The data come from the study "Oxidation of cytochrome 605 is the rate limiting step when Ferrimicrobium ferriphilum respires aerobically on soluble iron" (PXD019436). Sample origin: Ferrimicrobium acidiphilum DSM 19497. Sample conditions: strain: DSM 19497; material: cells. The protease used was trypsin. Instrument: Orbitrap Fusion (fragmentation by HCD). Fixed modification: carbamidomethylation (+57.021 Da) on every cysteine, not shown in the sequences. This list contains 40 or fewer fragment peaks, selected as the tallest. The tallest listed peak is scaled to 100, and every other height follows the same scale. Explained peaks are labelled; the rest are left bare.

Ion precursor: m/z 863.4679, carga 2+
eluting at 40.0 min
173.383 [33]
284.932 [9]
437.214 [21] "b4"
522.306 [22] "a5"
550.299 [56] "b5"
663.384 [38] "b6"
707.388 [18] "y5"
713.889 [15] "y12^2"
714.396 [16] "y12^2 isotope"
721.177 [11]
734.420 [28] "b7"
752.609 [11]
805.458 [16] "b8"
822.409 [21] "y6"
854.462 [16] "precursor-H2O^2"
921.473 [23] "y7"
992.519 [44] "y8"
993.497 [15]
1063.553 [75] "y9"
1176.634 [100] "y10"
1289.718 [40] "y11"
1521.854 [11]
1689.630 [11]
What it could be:
1) ALDHLLAAVDYQQLR	very strong
Chemical formula: C77H124N22O23
Theoretical neutral mass: 1724.9210 Da
Mass error: +0.2 ppm
From protein: Carbon monoxide dehydrogenase large chain (cutL4, A0A0D8FQ56)
Protein positions: 416-430
Neutral mass: 1724.921 Da
Order taken from the database: A1-D3, Y11-R15